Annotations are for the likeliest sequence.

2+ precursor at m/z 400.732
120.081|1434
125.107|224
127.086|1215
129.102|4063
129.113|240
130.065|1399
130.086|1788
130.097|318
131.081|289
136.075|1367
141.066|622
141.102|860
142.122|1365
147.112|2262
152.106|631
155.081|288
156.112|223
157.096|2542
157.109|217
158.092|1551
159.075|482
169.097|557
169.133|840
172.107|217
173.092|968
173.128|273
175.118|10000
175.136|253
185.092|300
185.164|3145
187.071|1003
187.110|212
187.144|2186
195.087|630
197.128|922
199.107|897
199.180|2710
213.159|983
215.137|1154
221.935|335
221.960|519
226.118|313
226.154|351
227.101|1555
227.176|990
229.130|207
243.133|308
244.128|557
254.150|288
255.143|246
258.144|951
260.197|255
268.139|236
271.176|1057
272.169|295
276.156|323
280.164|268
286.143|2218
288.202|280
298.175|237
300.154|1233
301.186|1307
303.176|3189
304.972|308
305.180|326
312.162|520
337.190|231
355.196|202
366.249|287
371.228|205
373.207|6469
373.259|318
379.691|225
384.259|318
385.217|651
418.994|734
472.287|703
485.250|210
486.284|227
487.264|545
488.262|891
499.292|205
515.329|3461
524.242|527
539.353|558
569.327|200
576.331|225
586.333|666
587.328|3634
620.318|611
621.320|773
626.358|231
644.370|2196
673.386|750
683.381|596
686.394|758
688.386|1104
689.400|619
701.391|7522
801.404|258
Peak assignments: 175.118 is y1 +R; 303.176 is y3 +GA; 515.329 is y5 +LV; 644.370 is y6 +E; 701.391 is y7 +G; 157.096 is b2 +VG; 157.109 is y1-H2O; 158.092 is y1-NH3; 229.130 is y2-NH3; 385.217 is y4-NH3; 683.381 is y7-H2O; 129.102 is a2; 258.144 is a3; 300.154 is int(GEL); 129.113 is imm. R
Best match: VGELVGAR [secure, 99%]
Monoisotopic mass: 799.4552 Da | Taxon: Mus musculus | Measured neutral mass: 799.449 Da | Order taken from the database: L4-V5, G6-A7

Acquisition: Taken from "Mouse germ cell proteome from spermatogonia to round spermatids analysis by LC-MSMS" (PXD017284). Biological source: Mus musculus. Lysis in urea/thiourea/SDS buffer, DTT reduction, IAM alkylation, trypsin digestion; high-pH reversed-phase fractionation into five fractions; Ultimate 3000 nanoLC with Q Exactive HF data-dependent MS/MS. Sample conditions: material: male germ cells; fraction: fraction 5. Peptides were generated by digestion with trypsin. Instrument: Q Exactive HF, HCD.